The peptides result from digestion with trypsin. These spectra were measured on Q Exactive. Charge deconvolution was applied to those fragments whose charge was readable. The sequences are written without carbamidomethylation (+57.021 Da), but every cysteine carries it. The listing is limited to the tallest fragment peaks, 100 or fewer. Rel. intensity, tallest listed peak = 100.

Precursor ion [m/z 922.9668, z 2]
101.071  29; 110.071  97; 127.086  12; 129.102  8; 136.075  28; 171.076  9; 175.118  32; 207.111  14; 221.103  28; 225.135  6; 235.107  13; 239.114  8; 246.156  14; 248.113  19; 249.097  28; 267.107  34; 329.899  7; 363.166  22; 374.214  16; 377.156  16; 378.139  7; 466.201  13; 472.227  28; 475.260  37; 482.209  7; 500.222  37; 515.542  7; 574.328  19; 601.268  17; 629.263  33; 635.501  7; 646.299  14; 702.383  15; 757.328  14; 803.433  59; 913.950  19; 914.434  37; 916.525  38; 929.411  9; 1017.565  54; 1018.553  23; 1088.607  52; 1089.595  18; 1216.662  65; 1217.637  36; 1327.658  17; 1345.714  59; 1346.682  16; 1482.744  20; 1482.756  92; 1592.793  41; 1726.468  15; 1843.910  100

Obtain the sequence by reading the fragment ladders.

With a charge of 2+, the precursor at m/z 922.9668 amounts to 1843.919 Da as a neutral molecule.

Series: y; read from: C-terminus; start: water plus a proton (19.018):
y1 175.118: +156.100 = R
y2 246.156: +71.038 = A
y3 374.214: +128.058 = Q
y4 475.260: +101.046 = T
y5 574.328: +99.068 = V
y6 702.383: +128.055 = Q
y7 803.433: +101.050 = T
y8 916.525: +113.092 = L/I
y9 1017.565: +101.040 = T
y10 1088.607: +71.042 = A
y11 1216.662: +128.055 = Q
y12 1345.714: +129.052 = E
y13 1482.756: +137.042 = H
Subtracting the last y ion from MH+: 362.17 = a stretch that the mass alone does not identify

b ions, from the N-terminus, starting at a proton (1.007):
b2 235.107: +234.100 = a gap that fits A + Y, or F + S, or H + P (order open)
b3 363.166: +128.059 = Q
b4 500.222: +137.056 = H
b5 629.263: +129.041 = E
b6 757.328: +128.065 = Q
b8 929.411: +172.083 = a gap that fits A + T (order open)

That gives <gap 234.100>QHEQATLTQVTQAR; these steps do not settle the rest. L is written for L/I.

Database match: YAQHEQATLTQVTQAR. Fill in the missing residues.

The gap of 234.100 is YA, calculated 234.100.
Whole peptide: calculated 1843.918 Da, measured 1843.919.

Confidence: very strong, 99%
Explained peaks:
101.071 → immonium Q
110.071 → immonium H
136.075 → immonium Y
175.118 → y(1)
207.111 → a(2)
235.107 → b(2)
239.114 → int. HE-CO
246.156 → y(2)
249.097 → int. HE-H2O
267.107 → int. HE
363.166 → b(3)
374.214 → y(3)
466.201 → int. AQHE
472.227 → a(4)
475.260 → y(4)
482.209 → b(4)-H2O
500.222 → b(4)
574.328 → y(5)
601.268 → a(5)
629.263 → b(5)
702.383 → y(6)
757.328 → b(6)
803.433 → y(7)
913.950 → precursor-H2O²⁺
916.525 → y(8)
929.411 → b(8)
1017.565 → y(9)
1088.607 → y(10)
1216.662 → y(11)
1345.714 → y(12)
1482.756 → y(13)
1592.793 → y(14)-H2O